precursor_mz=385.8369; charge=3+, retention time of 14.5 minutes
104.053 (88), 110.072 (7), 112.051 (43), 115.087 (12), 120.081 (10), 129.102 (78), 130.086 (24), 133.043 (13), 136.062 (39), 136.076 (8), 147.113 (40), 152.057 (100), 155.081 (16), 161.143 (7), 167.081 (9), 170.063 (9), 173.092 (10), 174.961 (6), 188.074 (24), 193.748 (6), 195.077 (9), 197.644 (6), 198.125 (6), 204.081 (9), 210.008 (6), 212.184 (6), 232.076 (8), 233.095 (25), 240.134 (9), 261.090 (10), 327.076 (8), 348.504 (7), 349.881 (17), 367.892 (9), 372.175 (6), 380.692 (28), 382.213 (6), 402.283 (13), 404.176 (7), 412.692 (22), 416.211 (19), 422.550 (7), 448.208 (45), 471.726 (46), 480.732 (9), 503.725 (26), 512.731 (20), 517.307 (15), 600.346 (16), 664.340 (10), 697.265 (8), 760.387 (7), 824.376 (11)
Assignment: MEAC(cam)M(ox)DRVK (confident)
Modifications: carbamidomethylation on C4 and oxidation on M5 | Formula: C44H78N14O16S3 | Monoisotopic mass: 1154.4882 Da | Backbone bonds with an ion: 7 of 8 | Organism: Homo sapiens | Neutral mass: 1154.489 Da | Residues whose order the peaks leave open: R7-V8
Annotation:
104.053: Imm-M
129.102: y1-H2O
130.086: y1-NH3
133.043: Imm-C(cam)
147.113: y1
233.095: a2
261.090: b2
380.692: y6-CH4SO++
402.283: y3
404.176: y6-NH3++
412.692: y6++
416.211: y7-CH4SO++
448.208: y7++
480.732: y8-CH4SO++
503.725: y8-H2O++
512.731: y8++
517.307: y4
600.346: y5-CH4SO
664.340: y5
824.376: y6

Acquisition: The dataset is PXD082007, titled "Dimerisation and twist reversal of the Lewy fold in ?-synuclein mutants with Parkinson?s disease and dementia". Organism: Homo sapiens. Digestion was done with trypsin. Fragmentation was done with HCD.